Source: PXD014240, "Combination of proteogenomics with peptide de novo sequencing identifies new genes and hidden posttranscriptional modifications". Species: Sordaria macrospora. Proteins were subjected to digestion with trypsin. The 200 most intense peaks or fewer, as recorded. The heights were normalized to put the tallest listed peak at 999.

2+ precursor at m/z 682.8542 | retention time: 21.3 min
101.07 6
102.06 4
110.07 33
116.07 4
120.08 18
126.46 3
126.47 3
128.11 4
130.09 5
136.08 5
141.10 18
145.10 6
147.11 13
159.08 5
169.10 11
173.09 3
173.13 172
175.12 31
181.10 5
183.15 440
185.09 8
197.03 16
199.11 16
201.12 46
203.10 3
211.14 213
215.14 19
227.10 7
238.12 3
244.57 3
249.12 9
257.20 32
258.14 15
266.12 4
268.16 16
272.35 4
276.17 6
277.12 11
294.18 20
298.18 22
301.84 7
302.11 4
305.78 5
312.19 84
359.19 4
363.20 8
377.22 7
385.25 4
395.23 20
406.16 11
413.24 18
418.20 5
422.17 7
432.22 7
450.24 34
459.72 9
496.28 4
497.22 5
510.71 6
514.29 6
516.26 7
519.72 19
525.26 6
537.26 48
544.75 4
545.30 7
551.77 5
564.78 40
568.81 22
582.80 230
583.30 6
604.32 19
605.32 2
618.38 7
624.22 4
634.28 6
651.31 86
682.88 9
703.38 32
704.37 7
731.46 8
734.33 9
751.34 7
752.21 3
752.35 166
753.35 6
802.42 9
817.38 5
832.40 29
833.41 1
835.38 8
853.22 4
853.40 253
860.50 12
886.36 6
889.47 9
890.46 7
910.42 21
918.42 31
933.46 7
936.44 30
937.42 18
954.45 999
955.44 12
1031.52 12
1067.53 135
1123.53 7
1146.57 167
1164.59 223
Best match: SIPITTTNSSSTR - secure
Modifications: none
Formula: C55H97N17O23
Calculated monoisotopic mass: 1363.6943 Da
Precursor error: -0.3 ppm
Share of listed intensity explained: 82%
Cleavages seen: 11 of 12
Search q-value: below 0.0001
Fragment matches:
175.12: y1
276.17: y2
363.20: y3
450.24: y4
537.26: y5
651.31: y6
752.35: y7
853.40: y8
954.45: y9
1067.53: y10
1164.59: y11
582.80: y11²⁺
201.12: b2
298.18: b3
432.22: y4-H2O
634.28: y6-NH3
734.33: y7-H2O
418.20: y8-H2O²⁺
936.44: y9-H2O
937.42: y9-NH3
525.26: y10-H2O²⁺
1146.57: y11-H2O
173.13: a2
183.15: int. IP-CO
185.09: int. TT-H2O
203.10: int. TT
211.14: int. IP
215.14: int. IT
294.18: int. PIT-H2O
312.19: int. PIT
413.24: int. PITT
514.29: int. PITTT
583.30: y11²⁺ M+1